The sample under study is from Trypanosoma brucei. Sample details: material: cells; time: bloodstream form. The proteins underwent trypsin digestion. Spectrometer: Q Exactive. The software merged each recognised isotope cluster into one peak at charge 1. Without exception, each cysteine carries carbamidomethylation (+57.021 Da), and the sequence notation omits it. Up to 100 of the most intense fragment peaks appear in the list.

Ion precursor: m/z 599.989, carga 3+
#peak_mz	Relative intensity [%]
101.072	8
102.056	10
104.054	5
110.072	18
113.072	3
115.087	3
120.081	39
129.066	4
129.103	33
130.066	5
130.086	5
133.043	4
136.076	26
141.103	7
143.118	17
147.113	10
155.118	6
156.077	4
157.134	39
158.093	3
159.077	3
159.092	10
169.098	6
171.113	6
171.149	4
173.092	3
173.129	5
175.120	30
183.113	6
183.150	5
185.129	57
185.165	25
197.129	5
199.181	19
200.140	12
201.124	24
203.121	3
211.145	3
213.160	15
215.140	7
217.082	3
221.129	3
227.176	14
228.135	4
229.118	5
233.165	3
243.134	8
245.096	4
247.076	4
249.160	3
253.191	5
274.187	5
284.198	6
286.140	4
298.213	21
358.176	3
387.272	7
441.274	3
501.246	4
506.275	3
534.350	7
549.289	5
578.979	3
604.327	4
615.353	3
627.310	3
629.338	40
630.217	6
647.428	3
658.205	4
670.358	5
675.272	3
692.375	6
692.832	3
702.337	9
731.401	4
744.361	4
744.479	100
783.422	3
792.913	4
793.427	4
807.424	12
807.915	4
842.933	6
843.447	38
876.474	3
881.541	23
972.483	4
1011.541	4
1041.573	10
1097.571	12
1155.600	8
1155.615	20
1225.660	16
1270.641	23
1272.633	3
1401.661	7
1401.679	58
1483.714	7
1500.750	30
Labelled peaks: [(175.120, "y1 +R"), (274.187, "y2 +V"), (387.272, "y3 +L"), (647.428, "y5 +LF"), (744.479, "y6 +P"), (881.541, "y7 +H"), (441.274, "y7^2+"), (1041.573, "y8 +C"), (1155.615, "y9 +N"), (1270.641, "y10 +D"), (1401.679, "y11 +M"), (1500.750, "y12 +V"), (807.424, "y13^2+ +L"), (842.933, "y14^2+ +A"), (185.129, "b2 +IA"), (298.213, "b3 +L"), (158.093, "y1-NH3"), (627.310, "y10-NH3^2+"), (692.832, "y11-NH3^2+"), (1483.714, "y12-NH3"), (157.134, "a2"), (183.150, "internal PL-CO"), (185.165, "internal LV-CO"), (211.145, "internal PL"), (213.160, "internal LV"), (247.076, "internal MD"), (284.198, "internal ALV"), (104.054, "Imm-M"), (110.072, "Imm-H"), (120.081, "Imm-F"), (133.043, "Imm-C(cam)")]
Putative IDs: {"IALVMDNCHPLFLVR": "99%"}
Formula: C81H132N22O20S2
Monoisotopic mass: 1796.9430 Da
Intensity explained: 53%
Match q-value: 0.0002
Protein: Cytoplasmic dynein 2 heavy chain 1 (Tb11.02.0030, Q386R7)
Protein positions: 2792-2806
Taxon: Trypanosoma brucei
Stretches of unproven order: L11-F12